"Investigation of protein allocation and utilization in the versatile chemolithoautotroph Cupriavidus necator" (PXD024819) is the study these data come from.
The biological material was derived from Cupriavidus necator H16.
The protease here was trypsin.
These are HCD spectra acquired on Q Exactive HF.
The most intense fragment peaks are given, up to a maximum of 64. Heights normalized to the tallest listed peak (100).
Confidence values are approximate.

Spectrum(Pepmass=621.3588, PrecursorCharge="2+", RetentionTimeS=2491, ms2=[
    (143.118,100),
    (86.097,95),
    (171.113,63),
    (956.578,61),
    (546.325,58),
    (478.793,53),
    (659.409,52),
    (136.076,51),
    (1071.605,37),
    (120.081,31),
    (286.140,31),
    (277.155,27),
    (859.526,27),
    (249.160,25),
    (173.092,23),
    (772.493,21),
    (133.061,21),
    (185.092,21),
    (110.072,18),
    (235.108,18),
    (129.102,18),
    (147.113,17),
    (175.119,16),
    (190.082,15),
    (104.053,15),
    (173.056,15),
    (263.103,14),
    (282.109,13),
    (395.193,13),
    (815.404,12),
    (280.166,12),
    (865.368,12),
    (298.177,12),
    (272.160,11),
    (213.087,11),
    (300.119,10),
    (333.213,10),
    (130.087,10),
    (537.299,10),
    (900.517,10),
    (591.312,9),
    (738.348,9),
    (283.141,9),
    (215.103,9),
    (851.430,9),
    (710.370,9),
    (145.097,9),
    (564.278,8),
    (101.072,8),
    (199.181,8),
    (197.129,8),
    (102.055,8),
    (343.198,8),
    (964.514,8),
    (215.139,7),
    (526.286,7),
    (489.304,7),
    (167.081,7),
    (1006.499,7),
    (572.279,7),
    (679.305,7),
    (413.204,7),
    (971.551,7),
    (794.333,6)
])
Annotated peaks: 86.097: L/I immonium, 129.102: y1-18, 130.087: y1-17, 143.118: a2, 147.113: y1, 167.081: internal PS-18, 171.113: b2, 185.092: internal PS, 213.087: internal DP, 215.103: internal VD, 280.166: internal PSL-18, 282.109: internal DPS-18, 286.140: b3, 298.177: internal PSL, 300.119: internal DPS, 333.213: y3, 343.198: internal GVSV, 413.204: internal DPSL, 478.793: y10^2, 489.304: y5, 546.325: y6, 659.409: y7, 772.493: y8, 859.526: y9, 956.578: y10, 1071.605: y11
Best match: AVDPSLIGGVSVK
Match probability: 99%
Other contenders: nothing close
Chemical formula: C55H96N14O18
Theoretical neutral mass: 1240.7027 Da
Error: +0.3 ppm
Backbone bonds with an ion: 9 of 12
Cleavage: one end was not made by the enzyme